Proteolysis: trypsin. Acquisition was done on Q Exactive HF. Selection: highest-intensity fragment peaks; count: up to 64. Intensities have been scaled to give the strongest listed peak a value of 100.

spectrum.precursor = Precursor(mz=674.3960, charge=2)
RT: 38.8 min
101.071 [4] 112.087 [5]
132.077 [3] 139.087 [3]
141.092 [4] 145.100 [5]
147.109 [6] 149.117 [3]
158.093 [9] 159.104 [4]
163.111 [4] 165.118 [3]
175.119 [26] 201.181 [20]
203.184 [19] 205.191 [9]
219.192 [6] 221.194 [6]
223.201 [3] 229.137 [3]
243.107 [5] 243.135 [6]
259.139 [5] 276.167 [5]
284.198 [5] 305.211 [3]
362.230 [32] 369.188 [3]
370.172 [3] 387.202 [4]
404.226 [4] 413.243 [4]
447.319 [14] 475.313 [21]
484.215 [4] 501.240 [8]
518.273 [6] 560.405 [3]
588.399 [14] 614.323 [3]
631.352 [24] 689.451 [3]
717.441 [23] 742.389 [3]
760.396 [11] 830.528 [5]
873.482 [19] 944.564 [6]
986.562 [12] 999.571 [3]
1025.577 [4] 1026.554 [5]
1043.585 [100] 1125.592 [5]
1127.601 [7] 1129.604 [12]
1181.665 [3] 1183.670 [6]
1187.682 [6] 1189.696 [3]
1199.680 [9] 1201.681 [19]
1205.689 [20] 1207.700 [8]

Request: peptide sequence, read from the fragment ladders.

The precursor appears at m/z 674.3960 with charge 2+; its neutral mass is 1346.777 Da.

In the y series, reading runs from the C-terminus and begins at water plus a proton (19.018):
y1 175.119: +156.101 = R
y2 276.167: +101.048 = T
y3 404.226: +128.059 = Q
y4 518.273: +114.047 = N
y5 631.352: +113.079 = L/I
y6 760.396: +129.044 = E
y7 873.482: +113.086 = L/I
y8 986.562: +113.080 = L/I
Last y -> MH+ (whole peptide): 361.22 = G with the terminal +304.21

b ladder (N-terminus first), start = proton (1.007):
b1 362.230: +361.223 = G with the terminal +304.21
b2 475.313: +113.083 = L/I
b3 588.399: +113.086 = L/I
b4 717.441: +129.042 = E
b5 830.528: +113.087 = L/I
b6 944.564: +114.036 = N
How far from the last b ion to MH+ minus water? 385.21 = an unassigned stretch

Peptide matched to the spectrum: [iTRAQ8plex]-GLLELNQTR, computed mass 1346.782 Da. Note that the steps do not separate L from I.

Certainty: 99%
Marked peaks:
* 101.071 = imm Q
* 112.087 = imm R-NH3
* 158.093 = y1-NH3
* 175.119 = y1
* 243.107 = int NQ
* 243.135 = int LE
* 259.139 = y2-NH3
* 276.167 = y2
* 305.211 = intact tag
* 362.230 = b1
* 387.202 = y3-NH3
* 404.226 = y3
* 447.319 = a2
* 475.313 = b2
* 501.240 = y4-NH3
* 518.273 = y4
* 560.405 = a3
* 588.399 = b3
* 614.323 = y5-NH3
* 631.352 = y5
* 689.451 = a4
* 717.441 = b4
* 742.389 = y6-H2O
* 760.396 = y6
* 830.528 = b5
* 873.482 = y7
* 944.564 = b6
* 986.562 = y8